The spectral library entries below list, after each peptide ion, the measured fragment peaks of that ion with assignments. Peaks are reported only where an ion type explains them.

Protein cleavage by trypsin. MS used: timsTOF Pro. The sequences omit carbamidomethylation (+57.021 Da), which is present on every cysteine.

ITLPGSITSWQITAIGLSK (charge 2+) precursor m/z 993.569
(268.1625 1) [int(LPG)];
(310.2089 3) [b3-H2O];
(355.1962 2) [int(LPGS)];
(404.2476 6) [y4];
(517.3318 2) [y5];
(551.3177 2) [b6-H2O];
(569.3255 3) [b6];
(654.4140 1) [a7];
(664.3998 5) [b7-H2O];
(682.4116 7) [b7];
(689.4191 2) [y7];
(765.4457 2) [b8-H2O];
(802.5005 3) [y8];
(852.4834 1) [b9-H2O];
(870.4883 1) [b9];
(886.4992 10) [y17^2+];
(930.5620 6) [y9];
(1116.6378 3) [y10];
(1304.7185 4) [y12];
(1640.8915 5) [y16-H2O];
(1658.9058 100) [y16];
(1873.0323 2) [y18];
(1986.1196 73) [prec]
Assignment confidence: 0.99